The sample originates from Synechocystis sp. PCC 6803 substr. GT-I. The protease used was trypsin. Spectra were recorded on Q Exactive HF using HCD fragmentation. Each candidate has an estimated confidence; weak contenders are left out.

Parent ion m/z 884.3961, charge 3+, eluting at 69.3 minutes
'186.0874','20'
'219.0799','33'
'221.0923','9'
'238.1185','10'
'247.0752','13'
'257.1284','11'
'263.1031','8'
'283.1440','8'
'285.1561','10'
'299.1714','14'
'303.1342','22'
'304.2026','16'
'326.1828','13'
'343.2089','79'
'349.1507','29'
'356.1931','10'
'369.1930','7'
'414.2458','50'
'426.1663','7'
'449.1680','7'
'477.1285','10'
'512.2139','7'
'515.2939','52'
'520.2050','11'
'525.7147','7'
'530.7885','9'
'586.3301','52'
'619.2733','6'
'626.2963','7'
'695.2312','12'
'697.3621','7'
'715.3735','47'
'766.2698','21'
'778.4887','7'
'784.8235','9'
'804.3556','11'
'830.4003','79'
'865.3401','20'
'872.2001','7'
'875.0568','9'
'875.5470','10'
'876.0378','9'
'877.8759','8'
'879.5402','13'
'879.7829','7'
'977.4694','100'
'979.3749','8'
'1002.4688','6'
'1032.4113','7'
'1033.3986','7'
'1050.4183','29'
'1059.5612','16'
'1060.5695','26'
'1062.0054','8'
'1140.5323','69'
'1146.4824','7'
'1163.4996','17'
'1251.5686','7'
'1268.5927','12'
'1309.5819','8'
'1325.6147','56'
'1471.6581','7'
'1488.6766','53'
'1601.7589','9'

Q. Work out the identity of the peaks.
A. 343.2089 y3 +PAR; 414.2458 y4 +A; 515.2939 y5 +T; 586.3301 y6 +A; 715.3735 y7 +E; 830.4003 y8 +D; 977.4694 y9 +F; 1140.5323 y10 +Y; 1268.5927 y11 +Q; 1325.6147 y12 +G; 1488.6766 y13 +Y; 1601.7589 y14 +I; 247.0752 b2 +DM; 477.1285 b4 +N(+0.98)D; 695.2312 b6 +FA; 766.2698 b7 +A; 865.3401 b8 +V; 979.3749 b9 +N; 1050.4183 b10 +A; 1163.4996 b11 +I; 326.1828 y3-NH3; 285.1561 y6-NH3^2+; 697.3621 y7-H2O; 1251.5686 y11-NH3; 1471.6581 y13-NH3; 1032.4113 b10-H2O; 1033.3986 b10-NH3; 1146.4824 b11-NH3; 219.0799 a2; 186.0874 internal NA; 221.0923 internal YG; 263.1031 internal DF; 299.1714 internal NAI; 349.1507 internal YGQ; 356.1931 internal AAVN; 426.1663 internal YFD; 449.1680 internal N(+0.98)DFA; 512.2139 internal YGQY

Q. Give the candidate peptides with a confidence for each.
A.
1) DMN(+0.98)DFAAVNAIYGQYFDEATAPAR, 95%

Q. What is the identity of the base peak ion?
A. The annotation at m/z 977.4694 is y9, which stands for the last 9 residues (FDEATAPAR), charge 1+.

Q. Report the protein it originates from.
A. RutC family protein slr0709 (slr0709, P52761), residues 83 to 106.